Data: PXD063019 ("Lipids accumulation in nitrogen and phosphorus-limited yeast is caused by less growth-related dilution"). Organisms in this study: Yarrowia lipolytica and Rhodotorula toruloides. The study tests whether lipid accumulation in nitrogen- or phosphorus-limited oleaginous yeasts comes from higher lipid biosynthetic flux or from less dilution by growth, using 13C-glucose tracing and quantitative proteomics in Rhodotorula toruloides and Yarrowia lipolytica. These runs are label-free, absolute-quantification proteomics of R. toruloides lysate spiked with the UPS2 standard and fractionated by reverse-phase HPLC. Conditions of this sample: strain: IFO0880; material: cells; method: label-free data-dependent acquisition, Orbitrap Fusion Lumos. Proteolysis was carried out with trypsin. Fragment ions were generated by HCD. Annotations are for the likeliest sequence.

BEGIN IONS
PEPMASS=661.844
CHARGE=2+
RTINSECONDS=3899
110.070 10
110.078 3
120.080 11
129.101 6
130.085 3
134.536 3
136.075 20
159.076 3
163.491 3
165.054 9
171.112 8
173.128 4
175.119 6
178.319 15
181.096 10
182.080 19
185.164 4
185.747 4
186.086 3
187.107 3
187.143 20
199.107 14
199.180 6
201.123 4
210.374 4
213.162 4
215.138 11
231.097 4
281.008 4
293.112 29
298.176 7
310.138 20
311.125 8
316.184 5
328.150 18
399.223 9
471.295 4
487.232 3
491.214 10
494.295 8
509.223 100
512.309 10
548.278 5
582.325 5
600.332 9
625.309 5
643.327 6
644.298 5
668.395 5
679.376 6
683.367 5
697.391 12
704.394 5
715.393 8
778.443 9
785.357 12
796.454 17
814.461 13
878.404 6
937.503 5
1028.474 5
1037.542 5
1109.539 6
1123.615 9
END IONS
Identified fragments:
imm. Y 136.075
int(PT-CO) 171.112
int(PT-H2O) 181.096
y1 182.080
int(QG) 186.086
a2 187.143
int(PT) 199.107
b2 215.138
int(TE) 231.097
y2-H2O 293.112
b3-H2O 298.176
int(PTE-H2O) 310.138
y2 311.125
b3 316.184
int(PTE) 328.150
b4-H2O 399.223
y4-H2O 491.214
y4 509.223
b5-H2O 512.309
b7-H2O 697.391
b7 715.393
b8-H2O 796.454
b8 814.461
Possible sequences:
* TITTLQGVPTEY [almost certain]
Mods: none; Calculated mass: 1321.6765 Da; Cleavages seen: 6 of 11; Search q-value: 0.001; Measured neutral mass: 1321.673 Da; Peptide ends: one end was not made by the enzyme